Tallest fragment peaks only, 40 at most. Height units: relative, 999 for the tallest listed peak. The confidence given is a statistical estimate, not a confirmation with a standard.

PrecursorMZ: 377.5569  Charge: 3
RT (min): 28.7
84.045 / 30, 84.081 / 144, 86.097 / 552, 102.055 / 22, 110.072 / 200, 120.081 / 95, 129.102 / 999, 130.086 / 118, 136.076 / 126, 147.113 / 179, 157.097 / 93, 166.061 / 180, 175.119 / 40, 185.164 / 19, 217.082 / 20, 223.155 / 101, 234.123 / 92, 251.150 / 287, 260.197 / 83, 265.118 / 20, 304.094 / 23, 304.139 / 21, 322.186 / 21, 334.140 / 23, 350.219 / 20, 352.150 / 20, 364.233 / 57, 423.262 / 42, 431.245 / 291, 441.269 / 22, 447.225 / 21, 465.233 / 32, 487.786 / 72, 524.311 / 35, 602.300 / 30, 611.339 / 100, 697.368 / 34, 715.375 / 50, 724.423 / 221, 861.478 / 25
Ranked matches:
  GVIHLSTYLK, 0.99
Modifications: none
Chemical formula: C53H87N13O14
Error: -0.6 ppm
Matched intensity: 84%
Bond coverage: 8 of 9
Neutral mass: 1129.649 Da
Marked peaks:
147.113 y1
260.197 y2
423.262 y3
524.311 y4
611.339 y5
724.423 y6
861.478 y7
431.245 y7 2+
487.786 y8 2+
157.097 b2
130.086 y1-NH3
129.102 a2
223.155 internal IH-CO
251.150 internal IH
265.118 internal TY
334.140 internal STY-H2O
350.219 internal VIH
352.150 internal STY
364.233 internal IHL
465.233 internal LSTY
84.081 imm K-NH3
86.097 imm L/I
110.072 imm H
136.076 imm Y

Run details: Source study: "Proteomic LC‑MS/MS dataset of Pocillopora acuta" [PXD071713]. The sample is from Pocillopora acuta. The sample was digested using trypsin. Mass spectrometer Q Exactive HF, fragmentation HCD.